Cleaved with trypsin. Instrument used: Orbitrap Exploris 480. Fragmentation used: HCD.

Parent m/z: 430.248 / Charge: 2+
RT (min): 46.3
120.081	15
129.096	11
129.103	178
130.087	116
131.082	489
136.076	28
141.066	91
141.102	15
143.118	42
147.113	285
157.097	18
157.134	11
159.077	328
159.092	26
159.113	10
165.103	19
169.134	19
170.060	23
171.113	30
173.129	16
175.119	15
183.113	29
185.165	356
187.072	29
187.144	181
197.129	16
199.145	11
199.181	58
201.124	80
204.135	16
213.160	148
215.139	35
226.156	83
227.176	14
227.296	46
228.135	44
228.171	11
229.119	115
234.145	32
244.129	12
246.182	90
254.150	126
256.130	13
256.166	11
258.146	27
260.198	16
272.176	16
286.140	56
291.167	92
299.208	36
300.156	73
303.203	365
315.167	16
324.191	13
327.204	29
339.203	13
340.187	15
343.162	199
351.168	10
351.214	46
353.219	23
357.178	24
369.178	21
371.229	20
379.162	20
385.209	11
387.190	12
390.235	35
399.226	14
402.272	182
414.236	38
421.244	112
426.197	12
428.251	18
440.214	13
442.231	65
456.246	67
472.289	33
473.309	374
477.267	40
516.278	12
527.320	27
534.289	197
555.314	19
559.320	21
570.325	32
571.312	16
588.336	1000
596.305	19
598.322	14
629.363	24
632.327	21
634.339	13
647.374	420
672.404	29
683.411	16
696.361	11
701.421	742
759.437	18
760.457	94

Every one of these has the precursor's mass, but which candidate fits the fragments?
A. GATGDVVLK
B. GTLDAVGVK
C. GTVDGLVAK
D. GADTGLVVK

GTLDAVGVK, listed as B.

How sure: 0.99
What each peak is: y(1)-H2O (129.103); y(1)-NH3 (130.087); a(2) (131.082); b(2)-H2O (141.066); int(AV-CO) (143.118); y(1) (147.113); int(VG) (157.097); b(2) (159.077); int(AV) (171.113); int(DA) (187.072); int(TL-CO) (187.144); int(TL-H2O) (197.129); int(LD-CO) (201.124); int(TL) (215.139); int(AVG) (228.135); y(2)-H2O (228.171); int(LD) (229.119); y(2) (246.182); b(3)-H2O (254.150); int(VGV) (256.166); int(DAV) (286.140); int(LDA) (300.156); y(3) (303.203); int(AVGV) (327.204); int(DAVG) (343.162); y(7)^2+ (351.214); b(4)-H2O (369.178); b(4) (387.190); int(LDAV) (399.226); y(4) (402.272); precursor-H2O^2+ (421.244); b(5)-H2O (440.214); y(5) (473.309); y(6)-H2O (570.325); y(6)-NH3 (571.312); y(6) (588.336); b(7)-H2O (596.305); y(7)-H2O (683.411); y(7) (701.421)